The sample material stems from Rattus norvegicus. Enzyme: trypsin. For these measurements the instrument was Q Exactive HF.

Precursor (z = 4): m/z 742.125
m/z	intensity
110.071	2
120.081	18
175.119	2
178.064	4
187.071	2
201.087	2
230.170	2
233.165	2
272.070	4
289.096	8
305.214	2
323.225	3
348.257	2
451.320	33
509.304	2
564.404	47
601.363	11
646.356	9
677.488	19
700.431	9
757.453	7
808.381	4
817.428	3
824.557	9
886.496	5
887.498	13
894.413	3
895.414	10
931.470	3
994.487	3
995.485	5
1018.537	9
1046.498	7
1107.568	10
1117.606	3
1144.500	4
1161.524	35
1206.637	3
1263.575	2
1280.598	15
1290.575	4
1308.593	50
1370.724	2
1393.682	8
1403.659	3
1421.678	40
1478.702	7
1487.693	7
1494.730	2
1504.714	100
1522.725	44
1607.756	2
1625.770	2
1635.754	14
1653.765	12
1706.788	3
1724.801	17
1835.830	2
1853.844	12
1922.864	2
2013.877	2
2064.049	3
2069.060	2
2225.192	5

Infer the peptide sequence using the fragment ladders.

The uncharged mass of the precursor at m/z 742.125 (4+) is 2964.471 Da.

y ions read from the C-terminal end; the starting point is water plus a proton (19.018):
y1 451.320: +432.302 = K(+304.21)
y2 564.404: +113.084 = L/I
y3 677.488: +113.084 = L/I
y4 824.557: +147.069 = F
MH+ - last y ion: 2140.92 = an unread stretch

With a proton (1.007) as the starting point, the b ladder from the N-terminus reads:
b2 509.304: +508.297 = tentatively F + G, after taking off the terminal +304.21, order unknown
b? 817.428: +308.124 = an unread stretch
b? 931.470: +114.042 = N
b? 1046.498: +115.028 = D
b? 1161.524: +115.026 = D
b? 1308.593: +147.069 = F
b? 1421.678: +113.085 = L/I
b? 1522.725: +101.047 = T
b? 1653.765: +131.040 = M
b? 1724.801: +71.036 = A
b? 1853.844: +129.043 = E
b? 2013.877: +160.033 = C(+57.02)

The complement of y 824.557 lies 128.05 from b 2013.877: Q

Putting the steps together: [gap 508.297][gap 308.124]NDDFLTMAEC[+57.0215]QFLLK[+304.2071]. This is not a full sequence. Mass does not tell L from I, so L stands for either.

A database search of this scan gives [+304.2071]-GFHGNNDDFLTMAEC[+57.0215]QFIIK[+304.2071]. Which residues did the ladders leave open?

[+304.2071]-GF weighs 508.297, for the gap of 508.297.
HGN weighs 308.123, for the gap of 308.124.
The peptide's calculated mass is 2964.476 Da.

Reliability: 0.99
Annotation: 451.320 [y1], 564.404 [y2], 677.488 [y3], 824.557 [y4], 509.304 [b2], 817.428 [b5], 931.470 [b6], 1046.498 [b7], 1161.524 [b8], 1308.593 [b9], 1421.678 [b10], 1522.725 [b11], 1653.765 [b12], 1724.801 [b13], 1853.844 [b14], 2013.877 [b15], 1144.500 [b8-NH3], 1290.575 [b9-H2O], 1403.659 [b10-H2O], 1504.714 [b11-H2O], 1635.754 [b12-H2O], 1706.788 [b13-H2O], 1835.830 [b14-H2O], 1280.598 [a9], 1393.682 [a10], 1494.730 [a11], 1625.770 [a12], 201.087 [int(AE)], 289.096 [int(C[+57.0215]Q)], 110.071 [H immonium], 120.081 [F immonium], 305.214 [intact tag]